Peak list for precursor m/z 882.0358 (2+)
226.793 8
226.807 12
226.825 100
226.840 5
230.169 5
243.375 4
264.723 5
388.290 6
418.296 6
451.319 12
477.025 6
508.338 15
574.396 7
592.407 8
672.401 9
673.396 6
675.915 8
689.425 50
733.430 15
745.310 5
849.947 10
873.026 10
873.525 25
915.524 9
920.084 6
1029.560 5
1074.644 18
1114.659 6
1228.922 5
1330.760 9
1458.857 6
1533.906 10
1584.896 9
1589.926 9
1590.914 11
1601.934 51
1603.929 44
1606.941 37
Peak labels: b3 (689.425); prec-NH3^2 (873.525); y7 (1074.644); y2 (508.338); y1 (451.319); prec-H2O^2 (873.026); b3-NH3 (672.401); b5 (915.524); b2 (574.396); y9^2 (673.396); b1 (418.296); b6 (1029.560)
Peptide: (+304.21)-LRDPENLLGK(+304.21)
ID confidence: confident, 99%
Elemental formula: C66[13C]14H137N17[15N]4O22 | Matched intensity: 30% | Source protein: Acyl-coenzyme A dehydrogenase (Bd2174, Q6ML47) | Protein positions: 303-312 | Protein's organism: Bdellovibrio bacteriovorus

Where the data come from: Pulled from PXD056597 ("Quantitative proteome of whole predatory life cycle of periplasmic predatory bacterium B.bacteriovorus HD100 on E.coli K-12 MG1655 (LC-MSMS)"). Organism of origin: Bdellovibrio bacteriovorus HD100. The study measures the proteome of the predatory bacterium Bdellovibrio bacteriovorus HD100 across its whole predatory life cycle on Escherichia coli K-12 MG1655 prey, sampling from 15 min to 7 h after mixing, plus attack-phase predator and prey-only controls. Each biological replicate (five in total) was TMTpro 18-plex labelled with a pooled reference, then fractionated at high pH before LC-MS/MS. Cleavage enzyme: trypsin. Spectra from Orbitrap Fusion Lumos.